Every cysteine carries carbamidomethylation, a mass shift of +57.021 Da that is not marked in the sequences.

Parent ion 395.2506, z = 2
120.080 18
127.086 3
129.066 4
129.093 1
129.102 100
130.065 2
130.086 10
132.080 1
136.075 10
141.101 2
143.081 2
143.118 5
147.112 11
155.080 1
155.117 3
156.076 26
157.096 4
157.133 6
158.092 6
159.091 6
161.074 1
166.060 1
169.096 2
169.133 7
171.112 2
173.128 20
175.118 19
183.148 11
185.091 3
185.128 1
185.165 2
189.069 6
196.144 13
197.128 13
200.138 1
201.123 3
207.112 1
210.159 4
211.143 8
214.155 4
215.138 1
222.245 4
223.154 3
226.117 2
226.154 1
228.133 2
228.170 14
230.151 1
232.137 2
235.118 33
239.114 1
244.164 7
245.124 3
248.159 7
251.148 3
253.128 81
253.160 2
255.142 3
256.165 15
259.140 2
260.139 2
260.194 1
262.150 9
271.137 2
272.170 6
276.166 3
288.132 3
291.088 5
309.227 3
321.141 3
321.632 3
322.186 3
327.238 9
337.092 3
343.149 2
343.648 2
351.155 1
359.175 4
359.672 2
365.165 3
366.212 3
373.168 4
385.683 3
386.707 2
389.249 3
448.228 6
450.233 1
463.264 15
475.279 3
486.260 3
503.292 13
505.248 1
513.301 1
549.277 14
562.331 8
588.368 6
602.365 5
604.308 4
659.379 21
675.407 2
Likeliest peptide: VKVPLPH (prob. 95%)
Modified residues: none
Chemical formula: C38H64N10O8
Bond coverage: 5 of 6
Source protein: Ribosomal L1 domain-containing protein 1 (Rsl1d1, Q8BVY0)
Protein positions: 80-86
Protein's organism: Mus musculus
Termini: one end was not made by the enzyme
Order not fixed by the main ion series: V1-K2
Fragment matches: y1 = 156.076, y2 = 253.128, y3 = 366.212, y4 = 463.264, y4++ = 232.137, y5 = 562.331, b2 = 228.170, b3 = 327.238, y2-H2O = 235.118, b2-H2O = 210.159, b2-NH3 = 211.143, b3-H2O = 309.227

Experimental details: This one is from Mus musculus. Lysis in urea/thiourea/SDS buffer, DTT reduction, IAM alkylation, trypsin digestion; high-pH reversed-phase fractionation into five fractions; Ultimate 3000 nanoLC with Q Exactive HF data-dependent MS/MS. Protease: trypsin. MS/MS on Q Exactive HF, fragmentation by HCD.